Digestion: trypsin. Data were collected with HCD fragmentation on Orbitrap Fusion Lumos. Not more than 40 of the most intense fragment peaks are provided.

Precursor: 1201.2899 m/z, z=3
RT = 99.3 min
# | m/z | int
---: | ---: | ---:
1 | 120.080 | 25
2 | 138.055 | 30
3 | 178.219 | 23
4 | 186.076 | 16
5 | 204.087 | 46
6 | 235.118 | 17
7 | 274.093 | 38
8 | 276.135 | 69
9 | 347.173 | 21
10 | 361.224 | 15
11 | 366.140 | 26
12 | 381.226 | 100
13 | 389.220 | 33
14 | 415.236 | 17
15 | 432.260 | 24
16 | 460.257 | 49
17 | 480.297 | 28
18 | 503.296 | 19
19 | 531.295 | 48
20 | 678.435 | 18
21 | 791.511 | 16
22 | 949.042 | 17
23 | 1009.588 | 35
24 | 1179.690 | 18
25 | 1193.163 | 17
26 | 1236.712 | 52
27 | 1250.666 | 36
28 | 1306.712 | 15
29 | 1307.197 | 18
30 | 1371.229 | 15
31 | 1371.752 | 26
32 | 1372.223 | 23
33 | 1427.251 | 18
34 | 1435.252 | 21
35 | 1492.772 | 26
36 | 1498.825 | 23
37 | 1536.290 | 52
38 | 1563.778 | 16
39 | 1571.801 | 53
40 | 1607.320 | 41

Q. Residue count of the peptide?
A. 33 residues.

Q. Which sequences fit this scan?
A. {"GAFLAASDQELDC[Carbamidomethyl]DVLRLEYVGGISMLVVVPHK": "high"}

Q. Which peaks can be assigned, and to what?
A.
- y3, 381.23
- y4, 480.30
- y6, 678.44
- y7, 791.51
- y9, 1009.59
- y11, 1179.69
- y12, 1236.71
- y17 2+, 949.04
- y23 2+, 1306.71
- y24 2+, 1371.23
- y25 2+, 1435.25
- y26 2+, 1492.77
- y27 2+, 1536.29
- y28 2+, 1571.80
- y29 2+, 1607.32
- b3, 276.14
- b4, 389.22
- b5, 460.26
- b6, 531.30
- a4, 361.22
- a5, 432.26
- a6, 503.30
- PH internal, 235.12
- imm(F), 120.08